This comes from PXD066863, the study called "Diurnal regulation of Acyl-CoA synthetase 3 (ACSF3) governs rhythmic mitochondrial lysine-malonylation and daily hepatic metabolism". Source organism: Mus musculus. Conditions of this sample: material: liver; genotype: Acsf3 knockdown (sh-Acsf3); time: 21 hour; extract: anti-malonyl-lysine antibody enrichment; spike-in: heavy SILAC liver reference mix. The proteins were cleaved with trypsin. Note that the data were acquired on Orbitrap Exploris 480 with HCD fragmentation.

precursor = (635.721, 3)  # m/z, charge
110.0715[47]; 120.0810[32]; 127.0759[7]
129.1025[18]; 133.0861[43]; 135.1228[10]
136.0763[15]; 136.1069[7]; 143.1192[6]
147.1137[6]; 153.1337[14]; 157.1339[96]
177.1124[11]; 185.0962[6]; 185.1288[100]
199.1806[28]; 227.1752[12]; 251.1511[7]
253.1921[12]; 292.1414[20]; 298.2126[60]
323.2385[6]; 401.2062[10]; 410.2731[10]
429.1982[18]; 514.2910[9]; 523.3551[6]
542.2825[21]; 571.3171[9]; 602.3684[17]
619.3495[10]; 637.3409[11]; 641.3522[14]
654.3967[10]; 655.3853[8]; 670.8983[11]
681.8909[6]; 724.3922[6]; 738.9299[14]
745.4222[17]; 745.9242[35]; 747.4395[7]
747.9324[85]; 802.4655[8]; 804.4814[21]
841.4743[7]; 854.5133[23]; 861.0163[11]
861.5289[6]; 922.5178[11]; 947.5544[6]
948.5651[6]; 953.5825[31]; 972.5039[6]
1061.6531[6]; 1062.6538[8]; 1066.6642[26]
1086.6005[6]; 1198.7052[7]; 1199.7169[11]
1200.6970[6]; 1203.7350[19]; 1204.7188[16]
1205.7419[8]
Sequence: ALLLPGHHLVTVMLSGIK[Label:13C(6)]
Match confidence: 99%
Runners-up: none
Chemical formula: C82[13C]6H151N23O21S | Theoretical neutral mass: 1904.1377 Da | Explained intensity: 65% | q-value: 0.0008 | Organism: Mus musculus
Fragment matches:
110.0715[47] (immonium H); 120.0810[32] (?); 127.0759[7] (?)
129.1025[18] (?); 133.0861[43] (?); 135.1228[10] (y1-H2O)
136.0763[15] (?); 136.1069[7] (y1-NH3); 143.1192[6] (?)
147.1137[6] (?); 153.1337[14] (y1); 157.1339[96] (a2)
177.1124[11] (?); 185.0962[6] (?); 185.1288[100] (b2)
199.1806[28] (LL-CO internal); 227.1752[12] (LL internal); 251.1511[7] (HL internal)
253.1921[12] (?); 292.1414[20] (PGH internal); 298.2126[60] (b3)
323.2385[6] (y3); 401.2062[10] (?); 410.2731[10] (y4)
429.1982[18] (PGHH internal); 514.2910[9] (?); 523.3551[6] (y5)
542.2825[21] (PGHHL internal); 571.3171[9] (?); 602.3684[17] (y11²⁺)
619.3495[10] (?); 637.3409[11] (?); 641.3522[14] (PGHHLV internal)
654.3967[10] (y6); 655.3853[8] (?); 670.8983[11] (y12²⁺)
681.8909[6] (?); 724.3922[6] (?); 738.9299[14] (y14-H2O²⁺)
745.4222[17] (?); 745.9242[35] (?); 747.4395[7] (?)
747.9324[85] (y14²⁺); 802.4655[8] (?); 804.4814[21] (y15²⁺)
841.4743[7] (?); 854.5133[23] (y8); 861.0163[11] (y16²⁺)
861.5289[6] (?); 922.5178[11] (?); 947.5544[6] (?)
948.5651[6] (?); 953.5825[31] (y9); 972.5039[6] (?)
1061.6531[6] (?); 1062.6538[8] (?); 1066.6642[26] (y10)
1086.6005[6] (?); 1198.7052[7] (?); 1199.7169[11] (?)
1200.6970[6] (?); 1203.7350[19] (y11); 1204.7188[16] (?)
1205.7419[8] (?)